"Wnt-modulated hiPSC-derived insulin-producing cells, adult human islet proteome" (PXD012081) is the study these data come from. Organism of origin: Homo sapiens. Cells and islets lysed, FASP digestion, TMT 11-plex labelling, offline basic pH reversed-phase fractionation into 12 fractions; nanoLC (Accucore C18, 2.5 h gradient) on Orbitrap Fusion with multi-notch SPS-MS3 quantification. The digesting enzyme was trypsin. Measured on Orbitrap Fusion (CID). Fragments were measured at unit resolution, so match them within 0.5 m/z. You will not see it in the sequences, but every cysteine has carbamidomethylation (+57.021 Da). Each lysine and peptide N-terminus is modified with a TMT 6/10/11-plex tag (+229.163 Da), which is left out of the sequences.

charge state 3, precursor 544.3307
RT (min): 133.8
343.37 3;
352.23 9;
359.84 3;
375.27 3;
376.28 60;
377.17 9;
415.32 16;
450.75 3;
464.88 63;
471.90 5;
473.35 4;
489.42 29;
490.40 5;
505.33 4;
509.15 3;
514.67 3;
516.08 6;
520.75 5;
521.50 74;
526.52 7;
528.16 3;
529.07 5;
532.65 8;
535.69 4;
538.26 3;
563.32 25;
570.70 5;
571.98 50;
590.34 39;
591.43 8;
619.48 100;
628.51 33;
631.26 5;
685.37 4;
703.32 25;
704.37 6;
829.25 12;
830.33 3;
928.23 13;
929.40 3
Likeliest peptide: EDLNQVITIK (99%)
Mods: only the fixed ones; Theoretical neutral mass: 1629.9707 Da; Mass error: -0.3 ppm; Share of listed intensity explained: 84%
Peak labels: y4^2+ at 352.23; y1 at 376.28; y1 M+1 at 377.17; b5^2+ at 415.32; b6^2+ at 464.88; y2 at 489.42; y2 M+1 at 490.40; b7^2+ at 521.50; b8^2+ at 571.98; y3 at 590.34; y3 M+1 at 591.43; b9-H2O^2+ at 619.48; b9^2+ at 628.51; y4-H2O at 685.37; y4 at 703.32; y4 M+1 at 704.37; b5 at 829.25; b5 M+1 at 830.33; b6 at 928.23; b6 M+1 at 929.40